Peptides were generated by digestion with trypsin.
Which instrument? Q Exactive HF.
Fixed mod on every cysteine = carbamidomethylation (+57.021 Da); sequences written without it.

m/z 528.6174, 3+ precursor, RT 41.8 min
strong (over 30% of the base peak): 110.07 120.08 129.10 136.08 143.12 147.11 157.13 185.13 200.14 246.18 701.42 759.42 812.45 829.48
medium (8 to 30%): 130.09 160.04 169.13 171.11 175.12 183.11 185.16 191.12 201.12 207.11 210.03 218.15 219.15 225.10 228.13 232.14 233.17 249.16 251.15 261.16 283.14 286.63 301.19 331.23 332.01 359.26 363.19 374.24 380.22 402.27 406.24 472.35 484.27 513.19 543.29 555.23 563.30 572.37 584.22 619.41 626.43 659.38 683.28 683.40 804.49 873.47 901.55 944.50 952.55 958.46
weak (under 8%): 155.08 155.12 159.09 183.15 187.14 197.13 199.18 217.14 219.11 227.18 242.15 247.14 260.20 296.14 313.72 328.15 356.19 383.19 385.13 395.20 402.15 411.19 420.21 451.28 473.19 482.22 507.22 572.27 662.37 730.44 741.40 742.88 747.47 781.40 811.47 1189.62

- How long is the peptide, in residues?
  Number of residues: 14.

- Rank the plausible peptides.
  VASHCQPGQFIIVK
Conf.: 99%

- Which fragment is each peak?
  110.07 [imm H], 120.08 [imm F], 129.10 [y1-H2O], 130.09 [y1-NH3], 143.12 [a2], 147.11 [y1], 171.11 [b2], 246.18 [y2], 283.14 [internal-QPG], 296.14 [internal-ASH], 359.26 [y3], 374.24 [y6 2+], 385.13 [internal-SHC], 395.20 [b4], 451.28 [y8 2+], 472.35 [y4], 513.19 [internal-SHCQ], 543.29 [internal-PGQFI], 555.23 [b5], 619.41 [y5], 683.28 [b6], 730.44 [y6-NH3], 742.88 [y13 2+], 747.47 [y6], 804.49 [y7], 901.55 [y8]
Another precursor seems to contribute: NLQEGIALAK, 2+, precursor 528.81. Ions: 218.15 [y2], 228.13 [b2], 331.23 [y3], 356.19 [b3], 402.27 [y4], 572.37 [y6], 701.42 [y7], 829.48 [y8]